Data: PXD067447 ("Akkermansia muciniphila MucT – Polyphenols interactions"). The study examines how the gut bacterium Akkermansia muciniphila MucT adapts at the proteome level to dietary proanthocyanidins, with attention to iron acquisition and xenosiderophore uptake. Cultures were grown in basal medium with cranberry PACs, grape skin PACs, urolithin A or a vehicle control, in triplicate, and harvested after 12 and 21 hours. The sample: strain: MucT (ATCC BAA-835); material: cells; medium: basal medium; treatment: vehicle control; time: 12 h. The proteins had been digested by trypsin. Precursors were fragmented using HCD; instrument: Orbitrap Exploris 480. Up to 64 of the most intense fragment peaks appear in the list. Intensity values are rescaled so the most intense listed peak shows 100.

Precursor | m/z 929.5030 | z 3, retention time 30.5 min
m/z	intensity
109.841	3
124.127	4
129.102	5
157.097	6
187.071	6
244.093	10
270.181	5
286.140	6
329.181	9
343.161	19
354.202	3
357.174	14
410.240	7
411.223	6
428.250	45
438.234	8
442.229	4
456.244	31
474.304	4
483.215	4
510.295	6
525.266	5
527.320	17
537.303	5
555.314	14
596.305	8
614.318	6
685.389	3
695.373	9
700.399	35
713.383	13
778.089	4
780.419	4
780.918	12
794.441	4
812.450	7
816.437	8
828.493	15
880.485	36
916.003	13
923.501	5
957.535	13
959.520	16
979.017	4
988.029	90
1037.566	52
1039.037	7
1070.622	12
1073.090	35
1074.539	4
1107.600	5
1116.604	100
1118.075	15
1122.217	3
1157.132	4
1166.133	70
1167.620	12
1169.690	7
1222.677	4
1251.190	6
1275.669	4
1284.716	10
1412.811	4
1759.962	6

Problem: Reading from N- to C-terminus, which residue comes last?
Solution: Arginine, written R.

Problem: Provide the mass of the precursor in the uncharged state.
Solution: 2785.487 Da [(m/z − 1.00728) × 3].

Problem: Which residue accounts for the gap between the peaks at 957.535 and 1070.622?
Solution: They sit 113.087 apart, and that matches leucine or isoleucine (L/I) (residue mass 113.084).

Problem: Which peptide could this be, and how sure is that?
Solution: VGEGIVSAVGSAPSYKDVLEKPEVISR (prob. 99%)

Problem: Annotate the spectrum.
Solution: y21^2 (1116.604) | y18^2 (988.029) | y22^2 (1166.133) | y19^2 (1037.566) | a5 (428.250) | y15^2 (880.485) | y20^2 (1073.090) | y6 (700.399) | b5 (456.244) | b4 (343.161) | a6 (527.320) | y17^2 (959.520) | y7 (828.493) | b6 (555.314) | y8 (957.535) | b8 (713.383) | y16^2 (916.003) | y9 (1070.622) | y11 (1284.716) | internal GEG (244.093) | b8-H2O (695.373) | b5-H2O (438.234) | y10 (1169.690) | b9 (812.450) | internal GE (187.071) | b3 (286.140) | b2 (157.097) | y24^2 (1251.190) | y15 (1759.962) | b6-H2O (537.303) | internal GIV (270.181) | y21-H2O^2 (1107.600) | p-H2O^3 (923.501) | a2 (129.102) | y18-H2O^2 (979.017) | y23^2 (1222.677) | y22-H2O^2 (1157.132) | y12 (1412.811) | y4 (474.304) | b9-H2O (794.441) | a8 (685.389)